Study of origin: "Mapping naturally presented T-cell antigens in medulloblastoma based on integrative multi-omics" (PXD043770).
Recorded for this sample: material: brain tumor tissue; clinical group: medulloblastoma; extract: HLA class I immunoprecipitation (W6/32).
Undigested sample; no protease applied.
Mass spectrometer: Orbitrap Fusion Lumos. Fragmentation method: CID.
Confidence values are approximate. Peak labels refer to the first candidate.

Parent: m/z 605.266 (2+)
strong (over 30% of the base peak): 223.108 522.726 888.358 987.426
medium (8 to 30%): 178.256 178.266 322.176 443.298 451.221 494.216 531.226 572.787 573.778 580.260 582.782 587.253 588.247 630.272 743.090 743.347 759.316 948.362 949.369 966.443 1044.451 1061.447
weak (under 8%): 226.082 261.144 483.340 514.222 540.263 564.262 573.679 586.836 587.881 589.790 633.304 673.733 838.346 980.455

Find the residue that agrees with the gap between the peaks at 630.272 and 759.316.
The two peaks differ by 129.044; this matches glutamate (E), residue mass 129.043.

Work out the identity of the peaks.
223.11 (y2), 322.18 (y3), 451.22 (y4), 580.26 (y5), 838.35 (y7), 966.44 (y8), 630.27 (b5), 759.32 (b6), 888.36 (b7), 987.43 (b8), 494.22 (b8 2+), 1044.45 (b9), 522.73 (b9 2+), 226.08 (b2-H2O)

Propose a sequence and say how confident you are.
1) NEKEEEEVGF: 99%

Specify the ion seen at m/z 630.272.
Ion: b5. m/z: 630.272. Corresponds to the first 5 residues (NEKEE), charge 1+.

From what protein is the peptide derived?
Plectin (PLEC, Q15149), residues 770 to 779.

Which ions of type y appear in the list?
y2, y3, y4, y5, y7 and y8.